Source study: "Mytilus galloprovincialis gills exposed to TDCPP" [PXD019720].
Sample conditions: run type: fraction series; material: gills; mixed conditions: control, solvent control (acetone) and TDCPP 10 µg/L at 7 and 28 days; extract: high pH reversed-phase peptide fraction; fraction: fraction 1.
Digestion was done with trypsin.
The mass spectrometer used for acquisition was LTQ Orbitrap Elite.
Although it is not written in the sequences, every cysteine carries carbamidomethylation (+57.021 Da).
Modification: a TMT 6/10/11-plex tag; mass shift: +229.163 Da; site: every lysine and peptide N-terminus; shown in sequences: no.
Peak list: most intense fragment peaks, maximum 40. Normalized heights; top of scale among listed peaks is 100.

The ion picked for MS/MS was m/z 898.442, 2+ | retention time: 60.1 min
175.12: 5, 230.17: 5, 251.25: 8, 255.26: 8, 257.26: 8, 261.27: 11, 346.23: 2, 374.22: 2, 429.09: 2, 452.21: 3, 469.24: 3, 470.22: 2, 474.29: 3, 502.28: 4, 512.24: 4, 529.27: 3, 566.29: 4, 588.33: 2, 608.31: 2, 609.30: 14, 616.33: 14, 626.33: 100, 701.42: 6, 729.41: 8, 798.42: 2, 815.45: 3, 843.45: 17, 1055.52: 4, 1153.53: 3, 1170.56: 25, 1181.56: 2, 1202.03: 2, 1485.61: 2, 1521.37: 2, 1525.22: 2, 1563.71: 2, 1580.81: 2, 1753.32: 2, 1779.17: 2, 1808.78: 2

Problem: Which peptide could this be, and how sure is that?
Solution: GSQNLNPDDPPQER
Posterior probability: 99%

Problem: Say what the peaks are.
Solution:
175.12: y1
529.27: y4
626.33: y5
374.22: b2
502.28: b3
616.33: b4
729.41: b5
843.45: b6
1055.52: b8
1170.56: b9
512.24: y4-NH3
608.31: y5-H2O
609.30: y5-NH3
1153.53: b9-NH3
346.23: a2
474.29: a3
588.33: a4
701.42: a5
815.45: a6
452.21: int PPQE
230.17: whole tag

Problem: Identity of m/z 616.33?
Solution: At m/z 616.33: b4, corresponding to the first 4 residues (GSQN), charge 1+.

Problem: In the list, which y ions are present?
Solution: y1, y4 and y5.

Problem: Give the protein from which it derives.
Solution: Uncharacterized protein (MGAL_10B072946, A0A8B6GGX9), residues 711 to 724.